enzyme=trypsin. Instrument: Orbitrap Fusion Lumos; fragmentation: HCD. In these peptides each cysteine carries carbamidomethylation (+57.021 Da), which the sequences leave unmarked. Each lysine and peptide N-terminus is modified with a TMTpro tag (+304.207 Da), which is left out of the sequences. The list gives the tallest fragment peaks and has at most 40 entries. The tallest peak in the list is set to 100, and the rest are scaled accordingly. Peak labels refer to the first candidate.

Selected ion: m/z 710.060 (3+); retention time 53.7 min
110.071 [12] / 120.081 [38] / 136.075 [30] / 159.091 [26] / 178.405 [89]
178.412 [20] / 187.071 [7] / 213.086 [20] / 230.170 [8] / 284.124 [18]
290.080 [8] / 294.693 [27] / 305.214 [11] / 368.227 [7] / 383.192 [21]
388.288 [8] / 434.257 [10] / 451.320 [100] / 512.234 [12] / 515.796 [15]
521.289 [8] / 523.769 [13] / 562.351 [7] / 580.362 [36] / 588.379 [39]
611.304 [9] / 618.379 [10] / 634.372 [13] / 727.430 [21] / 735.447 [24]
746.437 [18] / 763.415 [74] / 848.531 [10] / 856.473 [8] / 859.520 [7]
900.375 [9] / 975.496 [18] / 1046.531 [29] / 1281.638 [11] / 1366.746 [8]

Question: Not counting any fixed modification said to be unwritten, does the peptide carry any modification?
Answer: No.

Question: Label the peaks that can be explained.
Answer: y1 = 451.320 | y2 = 588.379 | y2++ = 294.693 | y3 = 735.447 | y3++ = 368.227 | y4 = 848.531 | b1 = 434.257 | b2 = 521.289 | b3 = 634.372 | b4 = 763.415 | b6 = 975.496 | b7 = 1046.531 | int. DA = 187.071 | int. PD = 213.086 | int. PDA = 284.124 | imm. H = 110.071 | imm. F = 120.081 | imm. Y = 136.075 | tag ion = 305.214

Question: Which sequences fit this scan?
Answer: ESLEPDAYALFHK (firm)

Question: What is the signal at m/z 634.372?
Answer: Peak m/z 634.372 -> b3: the first 3 residues (ESL), charge 1+.

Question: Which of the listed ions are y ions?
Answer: y1, y2, y3 and y4.

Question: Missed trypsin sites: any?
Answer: No, none.

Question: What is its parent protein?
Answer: E3 ubiquitin-protein ligase RNF31 (RNF31, Q96EP0), residues 771 to 783.